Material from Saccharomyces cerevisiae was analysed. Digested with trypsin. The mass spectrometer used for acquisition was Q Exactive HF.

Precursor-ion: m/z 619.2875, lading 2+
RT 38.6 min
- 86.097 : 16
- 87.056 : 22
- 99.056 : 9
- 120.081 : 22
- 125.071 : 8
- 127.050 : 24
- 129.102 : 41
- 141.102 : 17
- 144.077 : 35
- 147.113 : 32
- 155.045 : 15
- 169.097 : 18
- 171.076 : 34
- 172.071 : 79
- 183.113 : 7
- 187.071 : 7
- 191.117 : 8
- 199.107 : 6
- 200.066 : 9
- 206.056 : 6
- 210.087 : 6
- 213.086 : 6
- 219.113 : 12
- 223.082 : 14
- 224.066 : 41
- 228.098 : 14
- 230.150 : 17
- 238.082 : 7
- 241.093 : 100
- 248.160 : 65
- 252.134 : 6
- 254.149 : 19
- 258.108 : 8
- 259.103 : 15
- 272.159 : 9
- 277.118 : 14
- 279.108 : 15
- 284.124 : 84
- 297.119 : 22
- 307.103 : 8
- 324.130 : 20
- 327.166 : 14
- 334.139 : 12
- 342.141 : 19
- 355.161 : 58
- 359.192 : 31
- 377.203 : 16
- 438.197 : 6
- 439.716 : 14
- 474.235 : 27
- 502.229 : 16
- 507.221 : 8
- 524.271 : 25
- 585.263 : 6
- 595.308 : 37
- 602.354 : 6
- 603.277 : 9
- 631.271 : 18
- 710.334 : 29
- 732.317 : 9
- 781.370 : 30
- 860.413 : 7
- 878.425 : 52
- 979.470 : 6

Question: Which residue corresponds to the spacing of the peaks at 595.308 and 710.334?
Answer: Peak-to-peak difference 115.026; matches aspartate (D), residue mass 115.027.

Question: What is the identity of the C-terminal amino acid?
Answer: K, lysine.

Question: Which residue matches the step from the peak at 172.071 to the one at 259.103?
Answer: The gap amounts to 87.032; the matching residue is serine (S) at residue mass 87.032.

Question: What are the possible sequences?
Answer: NGSTPADAFETK, probability 0.99

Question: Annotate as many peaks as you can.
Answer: 241.093 -> b_3-H2O | 284.124 -> int PAD | 172.071 -> b_2 | 248.160 -> y_2 | 355.161 -> int PADA | 878.425 -> y_8 | 129.102 -> y_1-H2O | 595.308 -> y_5 | 144.077 -> a_2 | 147.113 -> y_1 | 359.192 -> y_3-H2O | 781.370 -> y_7 | 710.334 -> y_6 | 524.271 -> y_4 | 87.056 -> a_1 | 120.081 -> immonium F | 342.141 -> b_4-H2O | 631.271 -> int PADAFE | 169.097 -> int PA | 141.102 -> int PA-CO | 230.150 -> y_2-H2O | 502.229 -> int PADAF | 377.203 -> y_3 | 155.045 -> b_2-NH3 | 259.103 -> b_3 | 439.716 -> y_8++ | 277.118 -> int FE | 219.113 -> int AF | 334.139 -> int DAF | 258.108 -> int ADA | 191.117 -> int AF-CO | 860.413 -> y_8-H2O | 187.071 -> int AD | 979.470 -> y_9 | 199.107 -> int TP

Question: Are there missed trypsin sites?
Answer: No, none.

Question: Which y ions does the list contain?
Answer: y1, y2, y3, y4, y5, y6, y7, y8 and y9.